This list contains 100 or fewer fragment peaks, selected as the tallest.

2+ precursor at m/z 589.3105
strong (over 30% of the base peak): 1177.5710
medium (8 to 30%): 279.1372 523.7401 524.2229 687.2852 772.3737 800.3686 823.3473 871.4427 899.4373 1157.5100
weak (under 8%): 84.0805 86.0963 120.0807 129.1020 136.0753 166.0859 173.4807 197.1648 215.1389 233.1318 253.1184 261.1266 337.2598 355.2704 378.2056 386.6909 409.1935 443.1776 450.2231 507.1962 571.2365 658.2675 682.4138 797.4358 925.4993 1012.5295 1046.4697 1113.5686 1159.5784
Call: KLLPTEDQSF [90%]
Modified residues: none
Molecular formula: C53H84N12O18
Error: +3.2 ppm
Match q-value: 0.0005
Protein: Nesprin-2 (SYNE2, Q8WXH0)
Taxon: Homo sapiens
Precursor neutral mass: 1176.606 Da
Order not fixed by the main ion series: K1-L3, P4-E6
Fragment matches:
y7	823.35
b3	355.27
b9	1012.53
y1	166.09
b8	925.50
imm(L/I)	86.10
imm(F)	120.08
imm(K-NH3)	84.08
b7	797.44
y2	253.12
b3-H2O	337.26
b6	682.41
Probably mixed in: RHDDYLVM[Oxidation]L [z=2] - y2 279.14, y3 378.21, b3 409.19, b4 524.22, b5 687.29, b6 800.37, b7 899.44, b8 1046.47

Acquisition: Organism of origin: Homo sapiens. The sample: run type: fraction series; strain: SK-N-MC expressing HLA-A*02:01; material: cells; health: Ewing sarcoma; treatment: untreated; extract: HLA class I peptides (bb7.2 immunoprecipitation); fraction: 9. Sample preparation did not include digestion with a protease. For these measurements the instrument was Orbitrap Fusion.